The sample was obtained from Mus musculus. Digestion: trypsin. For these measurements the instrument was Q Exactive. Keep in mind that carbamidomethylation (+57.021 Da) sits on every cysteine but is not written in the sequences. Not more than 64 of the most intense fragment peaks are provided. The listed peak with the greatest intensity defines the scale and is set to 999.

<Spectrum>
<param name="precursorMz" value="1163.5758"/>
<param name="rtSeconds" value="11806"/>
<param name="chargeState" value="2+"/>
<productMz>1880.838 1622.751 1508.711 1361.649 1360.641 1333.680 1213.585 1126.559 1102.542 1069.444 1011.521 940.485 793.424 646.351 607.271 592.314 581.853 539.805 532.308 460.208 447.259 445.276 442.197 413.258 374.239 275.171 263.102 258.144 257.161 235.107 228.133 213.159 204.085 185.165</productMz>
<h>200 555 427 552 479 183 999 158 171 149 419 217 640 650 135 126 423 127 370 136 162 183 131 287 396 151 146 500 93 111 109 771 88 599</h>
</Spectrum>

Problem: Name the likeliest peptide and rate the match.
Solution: VIFSGSLDFFSDAFFNSAVQK - confident, 99%

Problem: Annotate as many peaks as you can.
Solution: [(185.165, "a2"), (213.159, "b2"), (228.133, "internal-VQ"), (235.107, "internal-FS"), (257.161, "y2-H2O"), (258.144, "y2-NH3"), (263.102, "internal-DF"), (275.171, "y2"), (374.239, "y3"), (445.276, "y4"), (447.259, "b4"), (532.308, "y5"), (646.351, "y6"), (793.424, "y7"), (940.485, "y8"), (1011.521, "y9"), (1126.559, "y10"), (1213.585, "y11"), (1360.641, "y12"), (1361.649, "y12 13C"), (1622.751, "y14")]